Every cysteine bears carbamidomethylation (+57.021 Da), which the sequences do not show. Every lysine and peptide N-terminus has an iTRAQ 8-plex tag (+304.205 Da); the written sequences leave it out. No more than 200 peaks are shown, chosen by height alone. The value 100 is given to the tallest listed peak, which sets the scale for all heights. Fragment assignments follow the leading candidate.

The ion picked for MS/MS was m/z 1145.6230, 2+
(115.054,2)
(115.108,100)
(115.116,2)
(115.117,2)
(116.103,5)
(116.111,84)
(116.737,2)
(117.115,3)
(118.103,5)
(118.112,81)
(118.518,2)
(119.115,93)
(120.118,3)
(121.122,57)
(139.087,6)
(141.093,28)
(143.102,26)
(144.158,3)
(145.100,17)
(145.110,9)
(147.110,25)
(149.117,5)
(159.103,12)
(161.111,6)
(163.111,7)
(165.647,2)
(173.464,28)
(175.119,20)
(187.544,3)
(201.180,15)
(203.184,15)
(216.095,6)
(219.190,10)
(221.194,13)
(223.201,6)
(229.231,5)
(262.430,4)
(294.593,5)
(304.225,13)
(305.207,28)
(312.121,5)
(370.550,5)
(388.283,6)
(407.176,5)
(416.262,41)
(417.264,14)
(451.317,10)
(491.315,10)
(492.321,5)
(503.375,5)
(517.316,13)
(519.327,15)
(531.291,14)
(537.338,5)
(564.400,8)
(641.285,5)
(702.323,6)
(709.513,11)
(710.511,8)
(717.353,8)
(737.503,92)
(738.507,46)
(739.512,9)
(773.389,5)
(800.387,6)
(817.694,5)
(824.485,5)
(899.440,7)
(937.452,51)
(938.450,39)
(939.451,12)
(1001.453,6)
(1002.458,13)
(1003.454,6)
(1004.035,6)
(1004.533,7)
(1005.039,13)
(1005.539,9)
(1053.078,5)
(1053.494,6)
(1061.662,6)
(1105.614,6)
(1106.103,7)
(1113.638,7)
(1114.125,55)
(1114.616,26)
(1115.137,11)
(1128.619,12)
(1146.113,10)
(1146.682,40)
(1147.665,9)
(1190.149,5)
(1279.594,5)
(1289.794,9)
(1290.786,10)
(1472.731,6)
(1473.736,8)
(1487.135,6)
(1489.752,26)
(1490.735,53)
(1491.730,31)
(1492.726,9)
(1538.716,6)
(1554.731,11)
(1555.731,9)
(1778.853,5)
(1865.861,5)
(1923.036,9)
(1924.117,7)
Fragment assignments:
tag reporter 115.108
tag reporter 119.115
b1 737.503
tag reporter 116.111
tag reporter 118.112
tag reporter 121.122
y8-CH4SO 937.452
b1 M+1 738.507
y3 416.262
y8-CH4SO M+1 938.450
y1 175.119
y4 531.291
y3 M+1 417.264
y8-CH4SO M+2 939.451
a1 709.513
b6 M+1 1290.786
b6 1289.794
b1 M+2 739.512
a1 M+1 710.511
y6 717.353
y7-CH4SO 800.387
y8 1001.453
tag reporter 118.103
tag reporter 116.103
tag reporter 120.118
tag reporter 117.115
tag reporter 115.117
tag reporter 115.116
Proposed sequence: KPLNIDHM[Oxidation]GEDQLR - fairly confident
Modified residues: oxidation on M8 | Elemental formula: C84[13C]14H164N28[15N]2O30S | Intensity explained: 48% | Backbone bonds with an ion: 6 of 13 | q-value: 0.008 | Observed mass: 2289.231 Da | Order not shown by the fragments: P2-D6, H7-M8, G9-E10, Q12-L13

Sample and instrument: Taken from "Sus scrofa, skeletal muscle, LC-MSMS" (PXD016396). Species of origin: Sus scrofa domesticus. Conditions of this sample: run type: fraction series; strain: Duroc x Landrace x Large White crossbred; material: longissimus dorsi skeletal muscle; multiplexed diets: control (1.31% lysine), lysine deficiency (0.83% lysine), lysine rescue, pooled reference; fraction: 10. Peptides were generated by digestion with trypsin. For these measurements the instrument was Orbitrap Fusion and fragmentation was done by HCD.